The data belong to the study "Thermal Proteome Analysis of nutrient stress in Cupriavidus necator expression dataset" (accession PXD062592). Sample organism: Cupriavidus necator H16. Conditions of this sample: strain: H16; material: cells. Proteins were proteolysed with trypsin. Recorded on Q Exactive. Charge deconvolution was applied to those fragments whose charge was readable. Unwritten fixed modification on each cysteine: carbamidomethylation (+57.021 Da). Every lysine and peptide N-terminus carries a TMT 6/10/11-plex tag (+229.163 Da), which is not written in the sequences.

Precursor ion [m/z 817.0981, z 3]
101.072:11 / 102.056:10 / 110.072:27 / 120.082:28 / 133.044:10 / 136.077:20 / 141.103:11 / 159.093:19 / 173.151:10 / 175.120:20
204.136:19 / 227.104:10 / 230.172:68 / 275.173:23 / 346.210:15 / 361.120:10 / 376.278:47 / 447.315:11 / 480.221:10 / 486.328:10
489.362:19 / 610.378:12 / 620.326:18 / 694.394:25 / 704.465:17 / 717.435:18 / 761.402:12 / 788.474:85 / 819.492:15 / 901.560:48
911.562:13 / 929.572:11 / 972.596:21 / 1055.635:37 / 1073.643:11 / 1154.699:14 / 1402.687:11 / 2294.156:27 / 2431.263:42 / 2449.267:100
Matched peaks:
mz,ion
101.072,Q immonium
102.056,E immonium
120.082,F immonium
230.172,whole tag
376.278,y1
704.465,y4
819.492,y5
1402.687,b11
2449.267,precursor
Proposed peptide: ELAAFAQFASDLDDATRK and a sodium ion in place of a proton (+21.982 Da), position not fixed by the fragments
Est. probability: 0.40
Could also be: none of these (0.60)
Observed mass: 2448.272 Da